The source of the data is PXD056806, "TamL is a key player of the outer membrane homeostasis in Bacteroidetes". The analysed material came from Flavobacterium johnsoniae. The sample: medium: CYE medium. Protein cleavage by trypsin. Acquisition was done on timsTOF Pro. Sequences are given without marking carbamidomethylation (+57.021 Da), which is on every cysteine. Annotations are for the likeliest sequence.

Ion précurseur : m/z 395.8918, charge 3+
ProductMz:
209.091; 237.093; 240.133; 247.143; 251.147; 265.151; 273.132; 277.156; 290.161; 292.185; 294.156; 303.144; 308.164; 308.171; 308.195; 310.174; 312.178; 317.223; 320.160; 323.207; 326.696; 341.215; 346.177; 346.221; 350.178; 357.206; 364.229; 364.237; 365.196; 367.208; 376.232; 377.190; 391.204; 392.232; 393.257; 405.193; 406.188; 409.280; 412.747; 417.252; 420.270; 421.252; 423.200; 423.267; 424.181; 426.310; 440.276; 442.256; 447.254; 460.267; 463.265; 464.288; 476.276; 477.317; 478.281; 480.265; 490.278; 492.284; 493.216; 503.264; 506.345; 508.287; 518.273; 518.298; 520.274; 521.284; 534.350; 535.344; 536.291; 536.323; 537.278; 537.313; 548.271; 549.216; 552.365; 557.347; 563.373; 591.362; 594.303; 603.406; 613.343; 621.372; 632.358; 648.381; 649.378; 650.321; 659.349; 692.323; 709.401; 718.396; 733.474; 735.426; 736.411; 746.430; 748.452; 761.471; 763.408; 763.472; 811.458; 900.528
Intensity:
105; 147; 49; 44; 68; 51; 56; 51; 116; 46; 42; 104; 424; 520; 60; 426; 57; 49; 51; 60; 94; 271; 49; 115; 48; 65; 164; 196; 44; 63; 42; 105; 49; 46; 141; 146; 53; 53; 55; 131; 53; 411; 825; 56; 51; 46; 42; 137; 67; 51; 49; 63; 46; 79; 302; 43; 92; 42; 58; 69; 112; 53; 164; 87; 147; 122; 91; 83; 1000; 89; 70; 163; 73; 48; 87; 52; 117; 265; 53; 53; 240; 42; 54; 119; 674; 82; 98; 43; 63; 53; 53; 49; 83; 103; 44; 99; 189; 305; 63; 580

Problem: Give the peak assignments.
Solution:
y2 310.174
y3 423.267
y4 537.313
y6 763.472
y7 900.528
b4 423.200
b5 536.291
b6 649.378
b7 763.408
b9^2 520.274
y6-17 746.430
y7-17^2 442.256
b4-18 405.193
b5-18 518.273
a5 508.287
a6 621.372
internal GIH 308.171
internal IHI 364.237
internal IHII 477.317
internal HIIN 478.281

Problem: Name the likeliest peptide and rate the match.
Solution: N(deam)GIHIINLYK (fairly confident, 95%)

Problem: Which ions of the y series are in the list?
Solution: y2, y3, y4, y6 and y7.

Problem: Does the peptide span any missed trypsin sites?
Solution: No site was missed.

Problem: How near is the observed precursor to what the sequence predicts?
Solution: The m/z should be 395.8924 in theory, so the error is -1.5 ppm.

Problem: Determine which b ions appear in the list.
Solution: b4, b5, b6, b7 and b9.